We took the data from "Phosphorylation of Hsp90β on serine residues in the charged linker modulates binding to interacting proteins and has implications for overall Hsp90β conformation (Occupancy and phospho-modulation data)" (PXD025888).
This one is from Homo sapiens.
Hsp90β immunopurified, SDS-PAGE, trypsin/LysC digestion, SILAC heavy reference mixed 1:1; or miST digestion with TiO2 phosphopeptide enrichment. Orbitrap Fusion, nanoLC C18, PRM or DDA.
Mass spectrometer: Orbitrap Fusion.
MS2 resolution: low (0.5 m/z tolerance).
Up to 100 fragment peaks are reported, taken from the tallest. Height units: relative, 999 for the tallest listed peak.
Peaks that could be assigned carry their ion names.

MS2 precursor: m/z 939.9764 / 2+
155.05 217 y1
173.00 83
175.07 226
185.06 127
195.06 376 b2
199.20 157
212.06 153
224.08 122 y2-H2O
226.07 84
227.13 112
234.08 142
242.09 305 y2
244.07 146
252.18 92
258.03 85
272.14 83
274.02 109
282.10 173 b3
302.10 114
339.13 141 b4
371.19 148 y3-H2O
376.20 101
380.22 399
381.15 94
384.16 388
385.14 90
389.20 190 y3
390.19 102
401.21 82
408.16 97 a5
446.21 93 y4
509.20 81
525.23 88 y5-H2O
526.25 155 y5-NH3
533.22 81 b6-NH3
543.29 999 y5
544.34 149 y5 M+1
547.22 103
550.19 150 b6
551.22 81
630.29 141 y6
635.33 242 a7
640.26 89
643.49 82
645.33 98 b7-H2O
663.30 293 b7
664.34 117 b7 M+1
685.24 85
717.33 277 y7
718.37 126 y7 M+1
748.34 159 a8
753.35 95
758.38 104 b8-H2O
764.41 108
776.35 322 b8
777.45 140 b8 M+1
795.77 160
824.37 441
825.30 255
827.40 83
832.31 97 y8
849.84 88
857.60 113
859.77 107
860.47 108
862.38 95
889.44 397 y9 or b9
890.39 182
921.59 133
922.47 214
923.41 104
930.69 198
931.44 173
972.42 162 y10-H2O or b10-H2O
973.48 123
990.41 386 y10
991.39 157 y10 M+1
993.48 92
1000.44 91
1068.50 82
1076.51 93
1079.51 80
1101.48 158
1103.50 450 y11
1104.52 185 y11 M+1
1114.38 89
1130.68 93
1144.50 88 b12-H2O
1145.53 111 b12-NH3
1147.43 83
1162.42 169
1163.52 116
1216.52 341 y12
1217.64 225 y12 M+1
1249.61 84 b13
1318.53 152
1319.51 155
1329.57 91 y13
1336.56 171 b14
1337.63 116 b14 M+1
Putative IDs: {"HGSGPNIILTGDSSPGFSK[+8.0142]": "99%"}
Modified residues: a heavy SILAC label on K19; Formula: C75[13C]6H127N21[15N]2O28; Share of listed intensity explained: 53%; Cleavages seen: 15 of 18; Species: Homo sapiens; Precursor neutral mass: 1877.938 Da; Order not fixed by the main ion series: H1-G2, P5-N6, T10-G11